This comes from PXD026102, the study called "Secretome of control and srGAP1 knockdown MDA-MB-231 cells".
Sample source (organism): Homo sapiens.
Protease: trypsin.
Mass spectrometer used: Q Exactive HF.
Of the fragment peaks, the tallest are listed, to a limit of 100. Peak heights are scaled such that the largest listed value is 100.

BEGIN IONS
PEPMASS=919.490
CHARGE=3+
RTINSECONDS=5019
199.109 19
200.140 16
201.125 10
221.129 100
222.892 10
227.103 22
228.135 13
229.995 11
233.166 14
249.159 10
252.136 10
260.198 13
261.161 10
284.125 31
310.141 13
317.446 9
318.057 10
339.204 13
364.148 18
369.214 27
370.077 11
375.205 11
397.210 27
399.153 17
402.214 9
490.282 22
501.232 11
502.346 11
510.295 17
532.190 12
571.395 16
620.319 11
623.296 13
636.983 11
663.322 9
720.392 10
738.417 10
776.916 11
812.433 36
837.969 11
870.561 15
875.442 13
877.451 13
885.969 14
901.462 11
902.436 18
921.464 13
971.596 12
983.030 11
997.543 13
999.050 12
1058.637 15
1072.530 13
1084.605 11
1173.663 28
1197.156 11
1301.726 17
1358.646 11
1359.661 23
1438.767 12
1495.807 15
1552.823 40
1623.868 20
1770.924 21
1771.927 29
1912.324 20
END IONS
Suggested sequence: TFDPEGILLFAGGHQDSTWIVLALR (prob. 99%)
Formula: C128H194N32O36
Explained intensity: 50%
Bonds covered: 13 of 24
Protein match: Growth arrest-specific protein 6 (GAS6, Q14393)
Position in protein: 327-351
Organism: Homo sapiens
Order not fixed by the main ion series: T1-D3, P4-I7, W19-I20, V21-R25
Assignments:
ion	m/z
a2	221.13
internal PEG	284.13
b3	364.15
internal PEGI	397.21
internal DPEG	399.15
internal PEGIL	510.30
y5	571.40
y14^2	776.92
y15^2	812.43
y7	870.56
y16-NH3^2	877.45
y16^2	885.97
y8	971.60
y18^2	999.05
y9	1058.64
y10	1173.66
y22^2	1197.16
y11	1301.73
y12	1438.77
y13	1495.81
y14	1552.82
y15	1623.87
y16	1770.92
y16 iso1	1771.93